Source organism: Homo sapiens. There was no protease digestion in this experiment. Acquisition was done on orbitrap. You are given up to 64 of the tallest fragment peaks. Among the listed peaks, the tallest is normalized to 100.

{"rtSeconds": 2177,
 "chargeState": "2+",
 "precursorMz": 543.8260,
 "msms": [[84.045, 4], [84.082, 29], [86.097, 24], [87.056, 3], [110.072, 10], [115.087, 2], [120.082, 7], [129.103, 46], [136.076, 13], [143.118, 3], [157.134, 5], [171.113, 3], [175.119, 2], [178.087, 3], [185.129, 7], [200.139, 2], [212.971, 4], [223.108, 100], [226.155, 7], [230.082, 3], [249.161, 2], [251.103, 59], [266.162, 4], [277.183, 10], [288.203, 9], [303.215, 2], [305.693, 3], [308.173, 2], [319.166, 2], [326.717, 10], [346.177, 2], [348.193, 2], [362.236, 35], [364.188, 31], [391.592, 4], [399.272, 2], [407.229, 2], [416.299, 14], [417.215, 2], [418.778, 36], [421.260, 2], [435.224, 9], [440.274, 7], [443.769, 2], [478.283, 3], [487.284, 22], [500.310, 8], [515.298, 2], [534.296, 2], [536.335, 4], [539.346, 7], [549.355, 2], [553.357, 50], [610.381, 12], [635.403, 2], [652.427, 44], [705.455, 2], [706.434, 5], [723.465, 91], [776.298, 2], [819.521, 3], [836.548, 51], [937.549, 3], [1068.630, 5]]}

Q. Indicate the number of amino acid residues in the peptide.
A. 9 residues long.

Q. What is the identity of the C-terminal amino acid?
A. Leucine or isoleucine (L/I)

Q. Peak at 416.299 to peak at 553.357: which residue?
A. The interval measures 137.058 and matches histidine (H), residue mass 137.059.

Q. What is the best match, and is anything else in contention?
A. SYLAVHKRI - 99%

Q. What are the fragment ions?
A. 288.203 is y2, 416.299 is y3, 553.357 is y4, 277.183 is y4^2, 652.427 is y5, 326.717 is y5^2, 723.465 is y6, 362.236 is y6^2, 836.548 is y7, 418.778 is y7^2, 500.310 is y8^2, 251.103 is b2, 364.188 is b3, 435.224 is b4, 534.296 is b5, 478.283 is b8^2, 399.272 is y3-NH3, 536.335 is y4-NH3, 635.403 is y5-NH3, 706.434 is y6-NH3, 819.521 is y7-NH3, 346.177 is b3-H2O, 417.215 is b4-H2O, 223.108 is a2, 407.229 is a4, 143.118 is internal-AV-CO, 157.134 is internal-LA-CO, 171.113 is internal-AV, 185.129 is internal-LA, 266.162 is internal-HK, 308.173 is internal-AVH, 348.193 is internal-YLA, 421.260 is internal-LAVH, 84.082 is immonium K-NH3, 86.097 is immonium L/I, 110.072 is immonium H, 136.076 is immonium Y

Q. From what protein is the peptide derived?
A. Zinc finger protein 557 (ZNF557, Q8N988), residues 186 to 194.

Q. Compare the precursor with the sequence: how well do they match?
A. Theoretical m/z = 543.8246, thus error = +2.7 ppm.

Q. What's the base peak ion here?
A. The signal at m/z 223.108 is annotated a2: the first 2 residues (SY), charge 1+, minus CO.

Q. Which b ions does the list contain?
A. b2, b3, b4, b5 and b8.